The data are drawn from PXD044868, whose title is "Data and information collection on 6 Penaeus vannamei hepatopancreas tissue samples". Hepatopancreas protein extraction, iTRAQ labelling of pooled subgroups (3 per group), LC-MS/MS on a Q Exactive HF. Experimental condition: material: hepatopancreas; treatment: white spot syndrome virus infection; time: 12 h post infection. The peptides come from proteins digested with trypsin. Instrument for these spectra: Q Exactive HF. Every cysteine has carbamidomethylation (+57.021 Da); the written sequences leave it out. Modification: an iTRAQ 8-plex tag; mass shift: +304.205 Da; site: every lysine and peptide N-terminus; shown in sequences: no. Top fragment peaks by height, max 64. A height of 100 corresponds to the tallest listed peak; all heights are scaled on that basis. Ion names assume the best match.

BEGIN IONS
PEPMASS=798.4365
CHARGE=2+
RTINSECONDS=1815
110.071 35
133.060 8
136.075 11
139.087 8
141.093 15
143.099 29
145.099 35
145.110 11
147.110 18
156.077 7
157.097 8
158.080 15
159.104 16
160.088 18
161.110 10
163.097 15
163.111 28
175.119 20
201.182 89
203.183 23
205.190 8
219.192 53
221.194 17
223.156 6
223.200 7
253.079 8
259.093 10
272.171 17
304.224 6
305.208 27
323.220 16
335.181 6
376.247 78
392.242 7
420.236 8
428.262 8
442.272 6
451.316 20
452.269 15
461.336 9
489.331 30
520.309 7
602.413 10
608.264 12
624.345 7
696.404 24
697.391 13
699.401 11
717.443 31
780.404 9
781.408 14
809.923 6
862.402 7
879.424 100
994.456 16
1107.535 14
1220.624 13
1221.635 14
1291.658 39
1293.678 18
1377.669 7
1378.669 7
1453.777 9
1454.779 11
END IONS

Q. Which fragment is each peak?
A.
mz,ion
110.07,H immonium
175.12,y1
272.17,y2
376.25,b1
428.26,y4
461.34,a2
489.33,b2
602.41,b3
717.44,b4
862.40,y8-NH3
879.42,y8
994.46,y9
1107.54,y10
1220.62,y11
1221.64,y11 isotope

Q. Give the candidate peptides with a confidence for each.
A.
1. ALIDGPCHGVPR, confident, 99%

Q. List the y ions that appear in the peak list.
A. y1, y2, y4, y8, y9, y10 and y11.